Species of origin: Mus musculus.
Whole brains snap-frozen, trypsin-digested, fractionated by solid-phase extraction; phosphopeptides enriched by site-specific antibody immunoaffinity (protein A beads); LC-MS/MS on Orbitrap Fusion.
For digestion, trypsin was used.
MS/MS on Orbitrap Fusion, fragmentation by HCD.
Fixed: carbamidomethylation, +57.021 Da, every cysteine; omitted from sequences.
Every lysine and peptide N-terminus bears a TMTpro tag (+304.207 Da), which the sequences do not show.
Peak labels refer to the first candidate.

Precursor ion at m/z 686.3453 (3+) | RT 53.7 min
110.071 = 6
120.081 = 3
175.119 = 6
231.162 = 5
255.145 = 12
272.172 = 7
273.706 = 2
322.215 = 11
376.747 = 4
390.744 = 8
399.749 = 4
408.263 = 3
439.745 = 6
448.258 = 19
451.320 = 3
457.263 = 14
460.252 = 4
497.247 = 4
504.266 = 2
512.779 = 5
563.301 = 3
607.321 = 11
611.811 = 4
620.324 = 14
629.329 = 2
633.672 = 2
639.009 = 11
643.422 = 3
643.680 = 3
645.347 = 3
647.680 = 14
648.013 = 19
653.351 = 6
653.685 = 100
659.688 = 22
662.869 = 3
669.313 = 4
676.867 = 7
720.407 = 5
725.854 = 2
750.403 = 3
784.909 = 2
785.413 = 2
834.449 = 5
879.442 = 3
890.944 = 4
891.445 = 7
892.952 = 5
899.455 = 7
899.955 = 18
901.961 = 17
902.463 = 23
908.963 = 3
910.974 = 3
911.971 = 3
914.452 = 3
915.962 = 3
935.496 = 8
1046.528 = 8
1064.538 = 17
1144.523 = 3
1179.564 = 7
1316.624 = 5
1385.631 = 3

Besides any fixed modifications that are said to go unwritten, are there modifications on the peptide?
Yes, list phosphorylation on S3.

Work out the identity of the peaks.
175.119: y1; 272.172: y2; 460.252: y4; 607.321: y5; 720.407: y6; 834.449: y7; 935.496: y8; 1064.538: y9; 1179.564: y10; 1316.624: y11; 231.162: b1(2+); 497.247: b5(2+); 669.313: b8(2+); 725.854: b9(2+); 255.145: y2-NH3; 1046.528: y9-H2O; 643.422: b3-H3PO4; 322.215: b3-H3PO4(2+); 390.744: b4-H3PO4(2+); 448.258: b5-H3PO4(2+); 512.779: b6-H3PO4(2+); 563.301: b7-H3PO4(2+); 620.324: b8-H3PO4(2+); 676.867: b9-H3PO4(2+); 750.403: b10-H3PO4(2+); 653.685: parent-H3PO4(3+); 110.071: imm H; 120.081: imm F

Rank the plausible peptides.
RLS[Phospho]HDETNIFSTPR
Probability correct: 99%
Next best: none

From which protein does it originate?
Probable G-protein coupled receptor 162 (Gpr162, Q3UN16), residues 411 to 424.

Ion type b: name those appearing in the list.
b1, b5, b8 and b9.

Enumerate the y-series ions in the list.
y1, y2, y4, y5, y6, y7, y8, y9, y10 and y11.

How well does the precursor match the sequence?
Calc. m/z 686.3427, error +3.7 ppm.